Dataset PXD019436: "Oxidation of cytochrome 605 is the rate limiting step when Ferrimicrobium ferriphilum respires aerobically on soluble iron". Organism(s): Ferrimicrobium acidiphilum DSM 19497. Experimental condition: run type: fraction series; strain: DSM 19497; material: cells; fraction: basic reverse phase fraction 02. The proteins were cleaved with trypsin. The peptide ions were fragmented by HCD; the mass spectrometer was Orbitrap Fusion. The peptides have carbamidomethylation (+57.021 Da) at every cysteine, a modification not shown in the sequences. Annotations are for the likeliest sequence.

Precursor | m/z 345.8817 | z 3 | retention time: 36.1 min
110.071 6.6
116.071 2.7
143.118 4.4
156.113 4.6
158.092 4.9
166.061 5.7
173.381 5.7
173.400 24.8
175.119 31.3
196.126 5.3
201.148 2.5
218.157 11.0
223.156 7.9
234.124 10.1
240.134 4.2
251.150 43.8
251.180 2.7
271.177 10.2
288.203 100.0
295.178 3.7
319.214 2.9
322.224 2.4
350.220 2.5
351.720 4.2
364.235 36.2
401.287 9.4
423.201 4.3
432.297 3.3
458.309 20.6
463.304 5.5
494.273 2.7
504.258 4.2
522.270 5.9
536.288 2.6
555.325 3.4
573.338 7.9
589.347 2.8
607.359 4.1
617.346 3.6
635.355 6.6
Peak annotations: 110.071 imm. H, 158.092 y1-NH3, 175.119 y1, 201.148 y3++, 223.156 a2, 251.150 b2, 271.177 y2-NH3, 288.203 y2, 350.220 int. HIV, 364.235 b3, 401.287 y3, 458.309 y4, 463.304 b4, 555.325 y5-H2O, 573.338 y5, 607.359 a6, 617.346 b6-H2O, 635.355 b6
Assignment: LHIVDGLLR
ID confidence: very high
Also possible: -
Modifications: none
Theoretical neutral mass: 1034.6237 Da
Mass error: -0.4 ppm
Precursor neutral mass: 1034.623 Da